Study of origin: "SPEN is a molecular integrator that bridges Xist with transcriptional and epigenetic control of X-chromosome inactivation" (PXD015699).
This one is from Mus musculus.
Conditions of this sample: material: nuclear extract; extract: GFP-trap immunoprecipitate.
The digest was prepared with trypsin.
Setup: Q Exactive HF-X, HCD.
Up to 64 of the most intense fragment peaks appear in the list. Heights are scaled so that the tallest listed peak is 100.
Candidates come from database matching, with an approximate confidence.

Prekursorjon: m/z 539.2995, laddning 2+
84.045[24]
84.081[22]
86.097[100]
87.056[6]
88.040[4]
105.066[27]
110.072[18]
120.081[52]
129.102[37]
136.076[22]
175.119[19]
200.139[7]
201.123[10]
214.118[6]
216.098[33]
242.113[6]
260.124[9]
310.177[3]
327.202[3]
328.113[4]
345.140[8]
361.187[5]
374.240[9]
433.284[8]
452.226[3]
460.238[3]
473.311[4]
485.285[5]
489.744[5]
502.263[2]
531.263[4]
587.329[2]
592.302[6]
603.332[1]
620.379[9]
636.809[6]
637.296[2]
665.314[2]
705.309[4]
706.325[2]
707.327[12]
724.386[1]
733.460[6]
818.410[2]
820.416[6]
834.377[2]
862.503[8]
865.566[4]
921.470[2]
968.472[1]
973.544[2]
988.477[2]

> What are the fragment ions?
374.240  y3
473.311  y4
620.379  y5
733.460  y6
862.503  y7
216.098  b2
345.140  b3
818.410  b7
129.102  y1-H2O
973.544  y8-NH3
328.113  b3-NH3
214.118  int(VN)
327.202  int(VNL)
361.187  int(FVN)
84.045  E-H2O immonium
84.081  K-NH3 immonium
86.097  L/I immonium
87.056  N immonium
120.081  F immonium

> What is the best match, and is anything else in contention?
1) SQEIFVNLK: secure, 99%